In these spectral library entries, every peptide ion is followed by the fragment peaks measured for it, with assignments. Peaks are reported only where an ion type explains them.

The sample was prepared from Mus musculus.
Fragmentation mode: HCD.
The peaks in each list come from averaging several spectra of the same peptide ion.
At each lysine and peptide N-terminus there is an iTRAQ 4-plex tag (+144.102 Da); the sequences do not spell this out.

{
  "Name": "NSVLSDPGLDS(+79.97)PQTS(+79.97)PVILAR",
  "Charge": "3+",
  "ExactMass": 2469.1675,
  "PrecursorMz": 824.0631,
  "moz": [101.0715,145.1096,155.0820,169.1339,171.1128,175.1194,197.1291,226.1189,246.1564,259.1531,346.1851,359.2407,383.1926,417.2596,427.2437,445.2542,472.3251,558.3386,581.3091,627.3610,645.3714,668.4470,737.4717,742.3881,760.3979,806.9138,835.4471,838.5181,914.4740,936.4976,1027.5585],
  "int": [7,10,14,9,5,31,7,16,25,11,14,48,8,12,14,43,21,39,7,12,10,55,16,13,100,6,7,21,24,8,11],
  "annotation": ["imm(Q)","tag ion","int(PG)","int(PV-CO)","int(GL)","y1","int(PV)","int(PQ)","y2","b1","b2","y3","int(DPGL)","a3","b3-H2O","b3","y4","b4","y10^2+","b5-H2O","b5","y6","y7-H3PO4","b6-H2O","b6","y15-H3PO4^2+","y7","y8-H3PO4","b8","y8","b9"]
}
How sure: 0.99

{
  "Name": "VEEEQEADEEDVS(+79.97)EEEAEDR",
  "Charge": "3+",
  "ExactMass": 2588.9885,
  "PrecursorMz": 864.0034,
  "moz": [102.0554,112.0873,145.1092,175.1191,187.0719,216.1834,217.0822,227.0667,241.0818,244.1788,245.0769,258.1087,259.0916,290.1465,298.1035,316.1140,356.1096,373.2216,374.1194,419.1893,489.1459,490.2250,502.2638,523.2271,580.7397,601.2595,619.2694,631.3067,748.3128,759.3674,877.3552,888.4092,942.4254,946.3754,959.4464,1044.3480,1045.4537,1057.4471,1074.4734,1160.4751,1203.5155,1289.5212,1447.5793],
  "int": [52,9,14,78,17,10,16,13,35,13,58,13,20,69,11,22,28,22,19,41,14,64,53,17,11,10,60,93,51,91,23,100,10,88,66,35,34,10,60,52,21,18,21],
  "annotation": ["imm(E)","imm(R-NH3)","tag ion","y1","int(AD)","a1","int(DE-CO)","int(DE-H2O)","int(EE-H2O)","b1","int(DE)","int(EQ)","int(EE)","y2","int(EAD-H2O)","int(EAD)","int(DEE-H2O)","b2","int(DEE)","y3","int(DEED)","y4","b3","y9-H3PO4^2+","y10-H3PO4^2+","y5-H2O","y5","b4","y6","b5","y7","b6","b7-NH3","y8-H3PO4","b7","y8","y9-H3PO4","b8-NH3","b8","y10-H3PO4","b9","y11-H3PO4","b11"]
}
How sure: 0.99

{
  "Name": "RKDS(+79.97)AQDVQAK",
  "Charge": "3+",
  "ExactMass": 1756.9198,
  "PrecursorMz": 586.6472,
  "moz": [145.1093,273.2094,287.2088,291.2155,336.2079,344.7215,362.2523,379.2318,414.7508,472.3007,473.2848,478.7803,490.3113,536.2938,553.9892,580.6440,580.9774,589.3799,649.8570,685.3705,688.4398,704.4064,832.4682,903.5031,972.5275,1071.5745],
  "int": [5,1,2,11,3,23,15,10,5,4,8,8,7,30,100,2,2,14,5,1,2,6,1,3,4,2],
  "annotation": ["tag ion","y1-H2O","b2^2+","y1","b3-NH3^2+","b3^2+","y2","b4-H3PO4^2+","b5-H3PO4^2+","y3-H2O","y3-NH3","b6-H3PO4^2+","y3","b7-H3PO4^2+","precursor-H3PO4^3+","precursor-H2O^3+","precursor-NH3^3+","y4","b9-H3PO4^2+","b10-H3PO4^2+","b3","y5","y6","y7","y8-H3PO4","b7-H3PO4"]
}
How sure: 0.99

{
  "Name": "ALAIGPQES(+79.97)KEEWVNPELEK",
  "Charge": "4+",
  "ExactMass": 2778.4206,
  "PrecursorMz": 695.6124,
  "moz": [102.0554,145.1084,159.0917,188.1514,199.1078,212.1033,214.1192,216.1463,226.1178,227.1026,291.2152,301.2356,329.2306,371.2174,372.2734,380.2224,400.2677,402.2440,420.2594,485.3569,513.3523,533.3420,570.3745,633.3770,644.3738,662.3845,697.8928,698.3978,741.4223,759.4378,762.4189,811.4059,873.4824,904.4440,962.0122,962.5203],
  "int": [6,21,54,6,23,6,5,15,5,29,63,5,24,9,8,46,100,17,41,11,48,67,41,8,19,22,7,9,4,65,42,21,11,7,5,7],
  "annotation": ["imm(E)","tag ion","imm(W)","a1","int(PE-CO)","int(NP)","int(VN)","b1","int(PQ)","int(PE)","y1","a2","b2","y5-H2O^2+","a3","y5^2+","b3","y2-H2O","y2","a4","b4","y3","b5","b10-H3PO4^2+","y4-H2O","y4","b11-H3PO4^2+","b11-H3PO4^2+ iso1","y5-H2O","y5","b12-H3PO4^2+","b12^2+","y6","b13^2+","b15-H3PO4^2+","b15-H3PO4^2+ iso1"]
}
How sure: 0.99

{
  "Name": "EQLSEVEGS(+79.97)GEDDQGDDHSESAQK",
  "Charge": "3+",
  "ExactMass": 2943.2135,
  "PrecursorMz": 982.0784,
  "moz": [110.0717,145.1089,246.1575,253.0935,274.1519,291.2155,402.2084,419.2738,465.7401,466.2446,487.2996,490.3123,515.2967,523.2545,577.3439,584.3145,602.3271,609.2841,664.3006,664.7993,673.3055,706.3849,713.3644,730.8215,731.3739,788.3281,793.4191,830.4392,881.3605,881.8650,930.4854,944.3996,944.9144,949.4260,949.7546,959.4884,1008.9042,1045.5033,1046.4912,1058.4479,1085.5175,1160.5232,1166.4679,1217.5576,1278.5225,1328.5775],
  "int": [32,56,31,12,50,92,81,24,13,15,26,25,78,13,54,16,23,20,19,49,15,37,39,20,67,14,84,50,13,16,28,55,25,46,100,37,12,23,15,11,11,12,15,22,12,11],
  "annotation": ["imm(H)","tag ion","a1","int(DH)","b1","y1","b2","y2","y7^2+","y7^2+ iso1","a3","y3","b3","y8^2+","y4","b4-H2O","b4","y10^2+","y11-H2O^2+","y11-NH3^2+","y11^2+","y5","b5-H2O","y12^2+","b5","y13^2+","y6","b6","y15^2+","y15^2+ iso1","y7","y17-H3PO4^2+","y17-H3PO4^2+ iso1","precursor-H3PO4^3+","precursor-H3PO4^3+ iso1","b7","y18-H3PO4^2+","y8","y8 iso1","y19-H3PO4^2+","b9-H3PO4","y9","b9-NH3","y10","b23-H3PO4^2+","y11-NH3"]
}
How sure: 0.99